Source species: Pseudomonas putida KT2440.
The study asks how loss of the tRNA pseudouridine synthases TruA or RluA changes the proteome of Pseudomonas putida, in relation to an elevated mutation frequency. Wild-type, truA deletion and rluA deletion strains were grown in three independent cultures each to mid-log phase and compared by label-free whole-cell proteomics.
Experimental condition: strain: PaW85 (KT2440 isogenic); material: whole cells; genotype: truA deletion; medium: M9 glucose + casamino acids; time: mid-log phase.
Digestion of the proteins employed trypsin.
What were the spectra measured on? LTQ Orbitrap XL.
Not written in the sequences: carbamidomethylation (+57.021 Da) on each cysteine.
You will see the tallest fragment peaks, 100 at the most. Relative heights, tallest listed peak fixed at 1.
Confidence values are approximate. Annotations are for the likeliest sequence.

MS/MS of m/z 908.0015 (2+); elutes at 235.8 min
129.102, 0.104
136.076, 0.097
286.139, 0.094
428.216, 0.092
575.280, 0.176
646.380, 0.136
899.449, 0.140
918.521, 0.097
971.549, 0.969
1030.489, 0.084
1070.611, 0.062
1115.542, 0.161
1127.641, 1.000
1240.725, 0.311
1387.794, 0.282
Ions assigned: {"y6": 646.380, "y9 +PLD": 971.549, "y10 +V": 1070.611, "y11 +G": 1127.641, "y12 +I": 1240.725, "y13 +F": 1387.794, "b3 +GLD": 286.139, "b5 +AA": 428.216, "b6 +F": 575.280}
Proposed sequence: GLDAAFIGVPLDIGTSLR (90%)
Mods: none
Chemical formula: C82H135N21O25
Theoretical neutral mass: 1813.9938 Da
Matched intensity: 82%
Bond coverage: 7 of 17
Measured neutral mass: 1813.988 Da